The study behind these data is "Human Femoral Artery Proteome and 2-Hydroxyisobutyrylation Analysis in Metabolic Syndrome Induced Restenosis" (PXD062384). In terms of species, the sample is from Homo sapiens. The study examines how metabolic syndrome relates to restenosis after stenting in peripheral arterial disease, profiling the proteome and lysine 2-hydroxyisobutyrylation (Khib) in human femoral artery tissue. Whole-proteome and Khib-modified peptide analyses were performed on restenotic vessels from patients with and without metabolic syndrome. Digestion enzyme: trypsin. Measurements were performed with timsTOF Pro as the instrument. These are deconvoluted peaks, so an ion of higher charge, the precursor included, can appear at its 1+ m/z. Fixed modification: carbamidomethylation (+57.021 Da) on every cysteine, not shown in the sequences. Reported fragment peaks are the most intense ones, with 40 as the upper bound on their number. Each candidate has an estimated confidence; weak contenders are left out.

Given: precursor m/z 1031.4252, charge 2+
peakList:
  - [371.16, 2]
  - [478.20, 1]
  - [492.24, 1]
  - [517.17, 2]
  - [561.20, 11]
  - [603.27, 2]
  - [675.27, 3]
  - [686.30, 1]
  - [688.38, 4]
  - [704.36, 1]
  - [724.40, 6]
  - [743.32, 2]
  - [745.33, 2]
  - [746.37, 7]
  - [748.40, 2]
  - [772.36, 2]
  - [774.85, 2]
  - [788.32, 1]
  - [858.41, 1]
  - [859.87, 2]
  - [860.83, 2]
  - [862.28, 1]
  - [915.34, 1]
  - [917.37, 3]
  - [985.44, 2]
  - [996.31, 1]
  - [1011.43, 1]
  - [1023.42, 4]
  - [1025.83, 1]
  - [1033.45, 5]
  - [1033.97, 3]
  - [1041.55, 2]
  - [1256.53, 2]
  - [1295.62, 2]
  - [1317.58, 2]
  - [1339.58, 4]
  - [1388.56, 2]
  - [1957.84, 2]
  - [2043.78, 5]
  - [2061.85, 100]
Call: (+26)-TGCTDINECEIGAHNCGK
Chance of being right: 35%
Alternative assignments: none in contention
Observed mass: 2060.836 Da
Peak labels: 478.20 y4 | 686.30 y6 | 743.32 y7 | 985.44 y9 | 1388.56 y12 | 561.20 b5 | 788.32 b7 | 917.37 b8